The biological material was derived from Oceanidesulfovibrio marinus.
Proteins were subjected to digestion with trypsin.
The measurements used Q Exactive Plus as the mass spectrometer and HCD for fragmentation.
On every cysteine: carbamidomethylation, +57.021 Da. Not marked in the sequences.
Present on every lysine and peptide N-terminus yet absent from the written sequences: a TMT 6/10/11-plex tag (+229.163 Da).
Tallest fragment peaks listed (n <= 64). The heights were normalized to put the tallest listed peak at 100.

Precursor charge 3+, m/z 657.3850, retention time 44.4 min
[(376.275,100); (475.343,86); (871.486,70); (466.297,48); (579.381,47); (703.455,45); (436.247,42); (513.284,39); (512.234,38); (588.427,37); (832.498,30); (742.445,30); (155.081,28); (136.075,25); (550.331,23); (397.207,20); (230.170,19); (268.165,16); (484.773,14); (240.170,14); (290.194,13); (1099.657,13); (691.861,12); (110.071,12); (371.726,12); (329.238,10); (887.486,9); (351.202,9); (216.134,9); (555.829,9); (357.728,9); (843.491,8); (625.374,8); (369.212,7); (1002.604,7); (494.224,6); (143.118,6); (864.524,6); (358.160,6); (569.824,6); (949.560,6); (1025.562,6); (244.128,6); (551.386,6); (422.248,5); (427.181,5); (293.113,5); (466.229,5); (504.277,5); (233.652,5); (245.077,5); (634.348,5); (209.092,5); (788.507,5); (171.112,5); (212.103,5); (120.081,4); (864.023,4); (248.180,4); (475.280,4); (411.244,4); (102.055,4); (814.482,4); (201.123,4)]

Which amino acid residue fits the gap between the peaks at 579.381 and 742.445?
Observed 163.064, residue mass 163.063, matched to tyrosine (Y).

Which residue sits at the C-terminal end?
K, that is, lysine.

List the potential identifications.
VHIYEPGLEDLVK - near certain

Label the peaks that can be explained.
- 102.06: Imm-E
- 110.07: Imm-H
- 136.08: Imm-Y
- 143.12: int(GL-CO)
- 155.08: int(PG)
- 171.11: int(GL)
- 230.17: whole tag
- 233.65: b2++
- 245.08: int(ED)
- 268.17: int(PGL)
- 290.19: b3++
- 293.11: int(YE)
- 329.24: b1
- 358.16: int(LED)
- 371.73: b4++
- 376.28: y1
- 397.21: int(EPGL)
- 436.25: b5++
- 466.30: b2
- 475.34: y2
- 484.77: b6++
- 504.28: b7-H2O++
- 512.23: int(PGLED)
- 513.28: b7++
- 550.33: y8++
- 551.39: a3
- 569.82: b8++
- 579.38: b3
- 588.43: y3
- 634.35: b9++
- 691.86: b10++
- 703.46: y4
- 742.45: b4
- 814.48: y5-H2O
- 832.50: y5
- 843.49: a5
- 871.49: b5
- 1002.60: y7
- 1025.56: b7
- 1099.66: y8

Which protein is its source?
UDP-glucose 6-dehydrogenase (DQK91_06730, A0A6P1ZMD2), residues 44 to 56.

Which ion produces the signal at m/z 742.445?
At m/z 742.445 the ion is b4, which denotes the first 4 residues (VHIY), charge 1+.

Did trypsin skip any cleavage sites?
There are none.